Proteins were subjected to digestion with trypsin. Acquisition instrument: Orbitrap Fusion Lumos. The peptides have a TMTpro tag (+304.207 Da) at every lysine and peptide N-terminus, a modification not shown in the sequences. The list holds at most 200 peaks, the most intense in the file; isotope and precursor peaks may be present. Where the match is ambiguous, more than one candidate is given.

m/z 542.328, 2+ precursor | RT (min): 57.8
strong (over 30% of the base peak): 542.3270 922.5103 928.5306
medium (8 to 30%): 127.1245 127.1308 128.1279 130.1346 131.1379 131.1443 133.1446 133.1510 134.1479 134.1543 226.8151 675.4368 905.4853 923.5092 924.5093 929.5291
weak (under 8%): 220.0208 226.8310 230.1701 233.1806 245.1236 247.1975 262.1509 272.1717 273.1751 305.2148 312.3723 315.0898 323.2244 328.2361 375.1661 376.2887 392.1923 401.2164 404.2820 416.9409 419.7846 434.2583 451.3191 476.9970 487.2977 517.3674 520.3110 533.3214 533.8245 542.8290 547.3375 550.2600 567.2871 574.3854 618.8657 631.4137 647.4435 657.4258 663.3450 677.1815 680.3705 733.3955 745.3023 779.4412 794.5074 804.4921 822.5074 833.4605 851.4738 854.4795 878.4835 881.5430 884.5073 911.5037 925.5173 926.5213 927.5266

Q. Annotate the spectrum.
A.
mz,ion
262.1509,y2 +SR
567.2871,y5 +GTF
680.3705,y6 +I
404.2820,b1 +V
517.3674,b2 +I
574.3854,b3 +G
675.4368,b4 +T
822.5074,b5 +F
245.1236,y2-NH3
392.1923,y3-NH3
550.2600,y5-NH3
663.3450,y6-NH3
657.4258,b4-H2O
804.4921,b5-H2O
376.2887,a1
647.4435,a4
794.5074,a5
533.3214,p-H2O²⁺
542.3270,p²⁺
305.2148,intact tag
127.1245,reporter
127.1308,reporter
128.1279,reporter
130.1346,reporter
131.1379,reporter
131.1443,reporter
133.1446,reporter
133.1510,reporter
134.1479,reporter
134.1543,reporter
533.8245,p-H2O²⁺ M+1
542.8290,p²⁺ M+1

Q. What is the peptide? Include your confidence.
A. VIGTFSR
Posterior probability: 99%
Could also be: nothing close